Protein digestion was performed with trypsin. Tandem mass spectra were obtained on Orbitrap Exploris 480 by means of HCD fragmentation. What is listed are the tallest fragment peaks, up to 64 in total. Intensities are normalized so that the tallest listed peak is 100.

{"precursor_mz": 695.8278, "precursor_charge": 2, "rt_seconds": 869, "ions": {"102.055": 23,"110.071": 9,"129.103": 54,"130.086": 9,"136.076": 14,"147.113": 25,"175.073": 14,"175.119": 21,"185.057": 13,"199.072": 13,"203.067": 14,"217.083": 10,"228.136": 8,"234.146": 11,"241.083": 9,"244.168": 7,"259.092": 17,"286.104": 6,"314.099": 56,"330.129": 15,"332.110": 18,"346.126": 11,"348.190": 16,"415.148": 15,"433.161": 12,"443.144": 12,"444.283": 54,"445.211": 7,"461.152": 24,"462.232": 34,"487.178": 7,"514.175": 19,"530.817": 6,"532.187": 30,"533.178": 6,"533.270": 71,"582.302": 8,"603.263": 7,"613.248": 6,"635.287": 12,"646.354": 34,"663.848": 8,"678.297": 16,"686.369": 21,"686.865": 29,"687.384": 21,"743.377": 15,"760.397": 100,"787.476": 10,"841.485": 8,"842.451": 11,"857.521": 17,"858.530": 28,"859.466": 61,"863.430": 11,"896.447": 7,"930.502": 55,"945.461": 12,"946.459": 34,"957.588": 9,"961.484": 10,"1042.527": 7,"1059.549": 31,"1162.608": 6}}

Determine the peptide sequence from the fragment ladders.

From precursor m/z 695.8278 and charge 2+, the neutral mass comes to 1389.641 Da.

Starting from water plus a proton (19.018), the y series reads from the C-terminus:
y1 147.113: +128.095 = K
y2 234.146: +87.033 = S
y3 348.190: +114.044 = N
y4 462.232: +114.042 = N
y5 533.270: +71.038 = A
y6 646.354: +113.084 = L/I
y7 760.397: +114.043 = N
y8 859.466: +99.069 = V
y9 930.502: +71.036 = A
y10 1059.549: +129.047 = E
Step from the last y ion to MH+: 331.10 = a stretch of undetermined residues

Stepping through the b ions from the N-terminus, beginning from a proton (1.007):
b2 203.067: +202.060 = tentatively A + M, or C + V, or D + S, order unknown
b3 332.110: +129.043 = E
b4 461.152: +129.042 = E
b5 532.187: +71.035 = A

Combined: [202.060]EEAVNLANNSK. These steps give only the mass of each gap. L stands for leucine or isoleucine, which have the same mass.

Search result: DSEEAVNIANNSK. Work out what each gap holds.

202.060 Da is DS, whose residues add up to 202.059.
Its calculated mass is 1389.637 Da, and the precursor gives 1389.641.

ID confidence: firm, 99%
Peak labels:
* 102.055 = immonium E
* 129.103 = y1-18
* 130.086 = y1-17
* 147.113 = y1
* 175.073 = a2
* 185.057 = b2-18
* 199.072 = internal SE-18
* 203.067 = b2
* 217.083 = internal SE
* 228.136 = internal NI
* 234.146 = y2
* 241.083 = internal EE-18
* 259.092 = internal EE
* 314.099 = b3-18
* 330.129 = internal EEA
* 332.110 = b3
* 346.126 = internal SEE
* 348.190 = y3
* 433.161 = a4
* 443.144 = b4-18
* 461.152 = b4
* 462.232 = y4
* 514.175 = b5-18
* 532.187 = b5
* 533.270 = y5
* 613.248 = b6-18
* 646.354 = y6
* 743.377 = y7-17
* 760.397 = y7
* 859.466 = y8
* 930.502 = y9
* 1042.527 = y10-17
* 1059.549 = y10